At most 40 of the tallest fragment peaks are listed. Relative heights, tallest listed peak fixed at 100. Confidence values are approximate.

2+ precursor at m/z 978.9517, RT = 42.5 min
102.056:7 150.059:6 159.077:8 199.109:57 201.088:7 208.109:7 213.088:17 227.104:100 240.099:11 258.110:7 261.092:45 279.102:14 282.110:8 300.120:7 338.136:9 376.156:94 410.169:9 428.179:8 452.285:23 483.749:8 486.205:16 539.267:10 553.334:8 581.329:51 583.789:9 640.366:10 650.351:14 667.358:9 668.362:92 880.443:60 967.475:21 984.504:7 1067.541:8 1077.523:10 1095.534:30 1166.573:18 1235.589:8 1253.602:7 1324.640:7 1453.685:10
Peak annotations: y1 = 150.059 | y2 = 279.102 | y3 = 376.156 | b1 = 452.285 | b2 = 581.329 | b3 = 668.362 | b5 = 880.443 | b6 = 967.475 | b7 = 1095.534 | b8 = 1166.573 | b9 = 1253.602 | b10 = 1324.640 | b11 = 1453.685 | y2-H2O = 261.092 | y4-H2O = 486.205 | b3-H2O = 650.351 | b7-H2O = 1077.523 | b9-H2O = 1235.589 | a2 = 553.334 | a3 = 640.366 | a7 = 1067.541 | internal-AS = 159.077 | internal-PE-CO = 199.109 | internal-AE = 201.088 | internal-PD = 213.088 | internal-PE = 227.104 | internal-EQ-H2O = 240.099 | internal-EQ = 258.110 | internal-SPD-H2O = 282.110 | internal-SPD = 300.120 | internal-PDSQ = 428.179 | E immonium = 102.056
First choice: (tmtpro)-FESPDSQASAEQPEM (high, 99%)
Elemental formula: C76[13C]7H126N18[15N]2O32S | Calculated monoisotopic mass: 1955.8743 Da | Error: +7.4 ppm | Matched intensity: 92% | Cleavages seen: 13 of 14 | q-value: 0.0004 | Neutral mass: 1955.889 Da

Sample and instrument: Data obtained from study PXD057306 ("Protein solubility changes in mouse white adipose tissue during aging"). Sample origin: Mus musculus. Experimental condition: run type: fraction series; material: white adipose tissue; fraction: basic pH reverse phase fraction 12. Digestion protease: trypsin. The instrument in this experiment was Q Exactive HF; ions were fragmented by HCD.